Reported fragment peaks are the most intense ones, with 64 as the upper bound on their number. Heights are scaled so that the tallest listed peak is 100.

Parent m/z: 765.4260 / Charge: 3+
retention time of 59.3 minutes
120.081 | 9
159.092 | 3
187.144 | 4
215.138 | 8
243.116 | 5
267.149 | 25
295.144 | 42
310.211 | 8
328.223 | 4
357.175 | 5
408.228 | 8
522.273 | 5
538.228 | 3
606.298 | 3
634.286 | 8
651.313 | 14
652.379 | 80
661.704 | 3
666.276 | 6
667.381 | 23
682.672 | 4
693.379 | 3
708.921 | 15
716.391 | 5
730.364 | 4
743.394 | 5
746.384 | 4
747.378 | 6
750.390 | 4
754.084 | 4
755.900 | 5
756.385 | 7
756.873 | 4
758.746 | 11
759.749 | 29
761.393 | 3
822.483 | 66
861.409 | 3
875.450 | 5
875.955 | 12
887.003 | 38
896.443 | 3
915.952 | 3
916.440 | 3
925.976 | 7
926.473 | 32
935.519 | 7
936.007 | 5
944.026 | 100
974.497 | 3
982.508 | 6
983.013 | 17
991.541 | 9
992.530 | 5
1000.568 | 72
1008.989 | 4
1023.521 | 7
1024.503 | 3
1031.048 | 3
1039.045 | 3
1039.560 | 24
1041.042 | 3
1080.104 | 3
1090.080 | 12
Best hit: FFINEINIPSINYTLRALR (confidence 90%)
PTMs: none | Chemical formula: C107H168N28O28 | Calculated mass: 2293.2583 Da
Identified fragments: 120.081 [immonium F], 187.144 [internal TL-CO], 215.138 [internal TL], 267.149 [a2], 295.144 [b2], 357.175 [internal INE], 408.228 [b3], 522.273 [b4], 634.286 [b5-NH3], 651.313 [b5], 652.379 [y11++], 667.381 [y17+++], 708.921 [y12++], 746.384 [b6-H2O], 747.378 [b6-NH3], 759.749 [parent-NH3+++], 822.483 [y14++], 861.409 [b7-NH3], 887.003 [y15++], 935.519 [y16-NH3++], 944.026 [y16++], 974.497 [b8-NH3], 1000.568 [y17++]

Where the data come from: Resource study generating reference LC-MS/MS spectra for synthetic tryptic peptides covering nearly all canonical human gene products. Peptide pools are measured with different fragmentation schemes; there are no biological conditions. Experimental condition: run type: standard. Fragmentation used: HCD. No biological sample was used; the peptides were synthesised.